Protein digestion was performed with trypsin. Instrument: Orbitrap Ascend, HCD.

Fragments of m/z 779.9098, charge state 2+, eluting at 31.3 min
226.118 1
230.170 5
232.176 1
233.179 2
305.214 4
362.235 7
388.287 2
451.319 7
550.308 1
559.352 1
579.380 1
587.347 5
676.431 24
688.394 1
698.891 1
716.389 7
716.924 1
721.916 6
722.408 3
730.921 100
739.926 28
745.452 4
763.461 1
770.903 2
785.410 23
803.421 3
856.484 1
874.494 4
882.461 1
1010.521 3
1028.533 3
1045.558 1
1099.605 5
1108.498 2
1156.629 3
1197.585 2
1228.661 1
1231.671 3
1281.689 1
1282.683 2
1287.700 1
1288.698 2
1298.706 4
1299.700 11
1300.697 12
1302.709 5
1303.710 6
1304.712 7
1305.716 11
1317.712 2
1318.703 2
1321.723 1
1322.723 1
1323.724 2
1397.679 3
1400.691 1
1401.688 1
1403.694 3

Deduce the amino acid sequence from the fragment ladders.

For precursor m/z 779.9098 and charge 2+: neutral mass 1557.805 Da.

Start at 19.018 (water plus a proton) and follow the y series from the C-terminus:
y1 451.319: +432.301 = K(+304.21)
y2 579.380: +128.061 = Q
y3 676.431: +97.051 = P
y? 1197.585: +521.154 = an unassigned stretch
Whole peptide (MH+) minus the last y ion: 361.23 = G with the terminal +304.21

b ions, from the N-terminus, starting at a proton (1.007):
b1 362.235: +361.228 = G with the terminal +304.21
b3 587.347: +225.112 = possibly P + Q
b4 716.389: +129.042 = E
b? 1108.498: +392.109 = an unassigned stretch
Gap between the last b ion and the whole peptide (MH+, less water): 432.30 = K(+304.21)

From b 716.389, y 676.431 and the neutral mass: 167.00 = S(+79.97)

Sequence with mass gaps: (tmtpro)-G<gap 225.112>ES(ph)PQK(tmtpro).

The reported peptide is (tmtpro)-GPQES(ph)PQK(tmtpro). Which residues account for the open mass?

PQ accounts for the 225.112 gap (calc. 225.111).
Total: 1557.805 Da calculated, 1557.805 Da from the precursor.

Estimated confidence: firm
Peak identities: 226.118 -> int(PQ); 305.214 -> tag ion; 362.235 -> b1+; 451.319 -> y1+; 550.308 -> y7-H3PO4++; 559.352 -> a3+; 579.380 -> y2+; 587.347 -> b3+; 676.431 -> y3+; 688.394 -> a4+; 716.389 -> b4+; 730.921 -> precursor-H3PO4++; 745.452 -> y4-H3PO4+; 770.903 -> precursor-H2O++; 785.410 -> b5-H3PO4+; 874.494 -> y5-H3PO4+; 882.461 -> b6-H3PO4+; 1010.521 -> b7-H3PO4+; 1099.605 -> y7-H3PO4+; 1108.498 -> b7+; 1197.585 -> y7+